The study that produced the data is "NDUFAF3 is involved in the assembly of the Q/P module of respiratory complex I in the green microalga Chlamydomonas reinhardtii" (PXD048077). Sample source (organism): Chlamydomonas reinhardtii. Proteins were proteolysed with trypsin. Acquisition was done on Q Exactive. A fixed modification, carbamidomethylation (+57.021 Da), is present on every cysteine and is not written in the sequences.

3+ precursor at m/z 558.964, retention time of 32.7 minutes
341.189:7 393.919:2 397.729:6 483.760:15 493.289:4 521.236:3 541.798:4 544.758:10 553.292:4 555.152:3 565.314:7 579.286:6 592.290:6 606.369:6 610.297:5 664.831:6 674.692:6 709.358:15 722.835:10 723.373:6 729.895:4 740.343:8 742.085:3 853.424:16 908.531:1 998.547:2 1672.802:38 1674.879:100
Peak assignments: 740.343 (y6), 853.424 (y7), 483.760 (y8²⁺), 729.895 (y13²⁺), 610.297 (b6), 709.358 (b7), 664.831 (b12²⁺), 592.290 (b6-H2O), 553.292 (precursor-NH3³⁺)
Sequences that fit: {"DTGKHAVIIYDDLSK": "high, 90%"}
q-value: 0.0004; Protein match: ATP synthase subunit alpha (atpA, Q96550); Protein positions: 322-336; Protein's organism: Chlamydomonas reinhardtii